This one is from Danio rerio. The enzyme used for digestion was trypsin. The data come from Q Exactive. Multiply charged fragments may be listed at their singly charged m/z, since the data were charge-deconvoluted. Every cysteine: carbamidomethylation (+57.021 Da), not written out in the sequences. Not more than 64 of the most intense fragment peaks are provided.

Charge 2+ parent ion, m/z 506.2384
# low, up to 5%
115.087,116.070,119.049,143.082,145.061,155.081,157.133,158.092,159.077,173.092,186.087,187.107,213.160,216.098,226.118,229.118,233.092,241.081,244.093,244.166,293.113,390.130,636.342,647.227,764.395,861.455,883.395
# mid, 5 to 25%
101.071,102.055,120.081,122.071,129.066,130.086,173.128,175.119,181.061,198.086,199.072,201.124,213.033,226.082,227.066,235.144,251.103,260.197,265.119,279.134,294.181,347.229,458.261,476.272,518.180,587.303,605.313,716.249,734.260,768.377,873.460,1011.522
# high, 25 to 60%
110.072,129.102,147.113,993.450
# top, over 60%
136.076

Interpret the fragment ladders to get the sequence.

Precursor (2+) at m/z 506.2384: neutral mass 1010.462 Da.

With water plus a proton (19.018) as the starting point, the y ladder from the C-terminus reads:
y1 147.113: +128.095 = K
y2 260.197: +113.084 = L/I
y3 347.229: +87.032 = S
y4 476.272: +129.043 = E
y5 605.313: +129.041 = E
y6 768.377: +163.064 = Y
y7 883.395: +115.018 = D
From: last y ion; to: whole peptide (MH+); difference: 128.07 = Q

Matched peptide: QDYEESLK. Calculated mass: 1010.456 Da. The ladders do not distinguish L from I.

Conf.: 0.90
Annotation: 101.07 a1 | 102.06 immonium E | 129.10 y1-H2O | 130.09 y1-NH3 | 136.08 immonium Y | 147.11 y1 | 173.13 internal SL-CO | 201.12 internal SL | 216.10 a2 | 226.08 b2-H2O | 227.07 b2-NH3 | 244.09 b2 | 260.20 y2 | 265.12 internal YE-CO | 293.11 internal YE | 347.23 y3 | 390.13 b3-NH3 | 458.26 y4-H2O | 476.27 y4 | 587.30 y5-H2O | 605.31 y5 | 647.23 b5-H2O | 734.26 b6-H2O | 768.38 y6 | 883.40 y7